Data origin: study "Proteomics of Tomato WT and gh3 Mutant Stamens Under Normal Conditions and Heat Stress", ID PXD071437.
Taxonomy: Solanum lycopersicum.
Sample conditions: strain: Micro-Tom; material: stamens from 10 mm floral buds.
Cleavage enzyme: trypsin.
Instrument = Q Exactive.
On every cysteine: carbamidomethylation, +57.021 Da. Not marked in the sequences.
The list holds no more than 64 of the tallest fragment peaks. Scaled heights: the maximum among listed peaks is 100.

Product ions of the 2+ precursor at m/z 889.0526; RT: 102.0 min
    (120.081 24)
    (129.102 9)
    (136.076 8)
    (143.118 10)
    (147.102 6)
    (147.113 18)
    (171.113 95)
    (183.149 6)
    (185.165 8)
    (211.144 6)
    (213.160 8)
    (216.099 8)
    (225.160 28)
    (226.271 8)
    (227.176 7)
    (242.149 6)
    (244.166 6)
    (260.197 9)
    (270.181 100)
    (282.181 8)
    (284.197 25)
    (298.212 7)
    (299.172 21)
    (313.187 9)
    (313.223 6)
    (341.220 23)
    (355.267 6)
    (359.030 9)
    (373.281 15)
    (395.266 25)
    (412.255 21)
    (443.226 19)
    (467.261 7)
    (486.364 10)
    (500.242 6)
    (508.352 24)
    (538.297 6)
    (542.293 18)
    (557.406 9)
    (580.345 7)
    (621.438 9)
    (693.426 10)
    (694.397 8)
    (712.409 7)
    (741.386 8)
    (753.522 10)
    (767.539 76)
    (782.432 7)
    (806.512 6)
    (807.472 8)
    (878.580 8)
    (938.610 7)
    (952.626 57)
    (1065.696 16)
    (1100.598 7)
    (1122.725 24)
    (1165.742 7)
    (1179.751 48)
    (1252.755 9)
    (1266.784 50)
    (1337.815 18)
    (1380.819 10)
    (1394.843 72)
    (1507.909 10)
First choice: VAVLGASGGIGQPLALLIK, 0.99
PTMs: none | Molecular formula: C82H145N21O22 | From protein: malate dehydrogenase (LOC101248141, A0A3Q7J3Q3) | Organism: Solanum lycopersicum
Peak annotations:
y1-H2O	129.102
a2	143.118
y1	147.113
b2	171.113
int. PL-CO	183.149
int. VL-CO	185.165
int. PL	211.144
int. VL	213.160
int. GAS	216.099
int. LL	227.176
int. LGA	242.149
y2	260.197
b3	270.181
int. PLA	282.181
int. AVL	284.197
int. LAL	298.212
int. IGQ	299.172
int. AVLG	341.220
y3	373.281
int. PLAL	395.266
y4	486.364
int. PLALL	508.352
y5	557.406
b7-H2O	580.345
int. PLALLI	621.438
b9-H2O	694.397
b9	712.409
y7	767.539
b10-H2O	807.472
y8-NH3	878.580
y9	952.626
y10	1065.696
y11	1122.725
y12	1179.751
y13	1266.784
y14	1337.815
y15	1394.843
y16	1507.909